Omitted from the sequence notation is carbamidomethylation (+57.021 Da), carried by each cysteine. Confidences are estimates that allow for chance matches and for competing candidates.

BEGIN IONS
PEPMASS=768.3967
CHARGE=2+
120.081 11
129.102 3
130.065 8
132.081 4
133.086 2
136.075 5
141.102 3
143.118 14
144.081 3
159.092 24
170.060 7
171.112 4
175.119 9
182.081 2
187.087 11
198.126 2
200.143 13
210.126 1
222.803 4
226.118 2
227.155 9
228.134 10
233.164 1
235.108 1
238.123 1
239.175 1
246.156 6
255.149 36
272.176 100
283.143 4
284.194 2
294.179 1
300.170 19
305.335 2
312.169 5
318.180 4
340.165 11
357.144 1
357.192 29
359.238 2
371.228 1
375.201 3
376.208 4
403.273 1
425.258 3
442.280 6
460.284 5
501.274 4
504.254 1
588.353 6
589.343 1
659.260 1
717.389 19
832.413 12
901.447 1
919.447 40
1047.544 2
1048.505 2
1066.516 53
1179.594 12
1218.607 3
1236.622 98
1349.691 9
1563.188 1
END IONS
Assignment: WIGLFSDEQTIAR
Probability correct: 0.99
Runners-up: -
Modifications: none
Elemental formula: C70H106N18O21
Precursor mass error: +0.6 ppm
Matched intensity: 72%
Backbone bonds with an ion: 11 of 12
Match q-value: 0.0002
Protein: Saccharopine dehydrogenase [NADP(+), L-glutamate-forming] (BJF96_g1439, A0A2J8FL64)
Position in protein: 321-333
Precursor neutral mass: 1534.779 Da
Labelled peaks: 120.081 (immonium F), 143.118 (internal-IG-CO), 159.092 (immonium W), 171.112 (internal-IG), 175.119 (y1), 235.108 (internal-FS), 246.156 (y2), 272.176 (a2), 284.194 (internal-IGL), 300.170 (b2), 318.180 (internal-GLF), 357.192 (b3), 359.238 (y3), 442.280 (y4-H2O), 460.284 (y4), 717.389 (y6), 832.413 (y7), 919.447 (y8), 1048.505 (y9-H2O), 1066.516 (y9), 1179.594 (y10), 1218.607 (y11-H2O), 1236.622 (y11), 1349.691 (y12)

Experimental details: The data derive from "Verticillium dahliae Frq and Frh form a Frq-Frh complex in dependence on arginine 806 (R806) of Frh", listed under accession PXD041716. The sample comes from Verticillium dahliae JR2. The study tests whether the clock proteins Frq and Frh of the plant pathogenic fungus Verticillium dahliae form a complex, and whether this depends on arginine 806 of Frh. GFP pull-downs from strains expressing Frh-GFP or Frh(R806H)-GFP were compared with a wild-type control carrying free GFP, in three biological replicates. Conditions of this sample: strain: JR2; material: mycelium; medium: simulated xylem medium; time: 2 days; extract: GFP pull-down eluate. The proteins had been digested by trypsin. Data were collected on Q Exactive HF. Charge deconvolution was applied to those fragments whose charge was readable.